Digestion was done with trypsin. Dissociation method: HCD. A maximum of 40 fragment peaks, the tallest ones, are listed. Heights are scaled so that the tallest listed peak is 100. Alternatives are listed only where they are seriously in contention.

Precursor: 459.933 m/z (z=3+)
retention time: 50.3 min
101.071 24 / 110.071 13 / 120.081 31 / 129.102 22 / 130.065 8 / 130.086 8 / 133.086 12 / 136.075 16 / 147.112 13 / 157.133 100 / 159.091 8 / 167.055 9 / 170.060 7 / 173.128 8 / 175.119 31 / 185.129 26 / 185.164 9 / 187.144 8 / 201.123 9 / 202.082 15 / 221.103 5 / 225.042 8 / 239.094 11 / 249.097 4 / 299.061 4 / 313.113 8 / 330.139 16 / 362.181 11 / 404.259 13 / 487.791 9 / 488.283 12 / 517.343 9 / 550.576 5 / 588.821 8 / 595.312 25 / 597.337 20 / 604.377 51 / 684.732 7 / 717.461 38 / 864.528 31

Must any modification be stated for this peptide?
None.

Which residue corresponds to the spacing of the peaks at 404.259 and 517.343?
A difference of 113.084 is observed; it matches leucine or isoleucine (L/I), residue mass 113.084.

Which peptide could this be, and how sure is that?
#1 ALSNQFISLTKR: near certain

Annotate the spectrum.
101.071 → Imm-Q
120.081 → Imm-F
157.133 → a2
173.128 → int. LS-CO
175.119 → y1
185.129 → b2
201.123 → int. LS
202.082 → int. SN
330.139 → int. SNQ
404.259 → y3
487.791 → y8-H2O++
488.283 → y8-NH3++
517.343 → y4
588.821 → y10-NH3++
597.337 → y10++
604.377 → y5
717.461 → y6
864.528 → y7

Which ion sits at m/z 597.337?
That's y10++ at m/z 597.337, in other words the last 10 residues (SNQFISLTKR), charge 2+.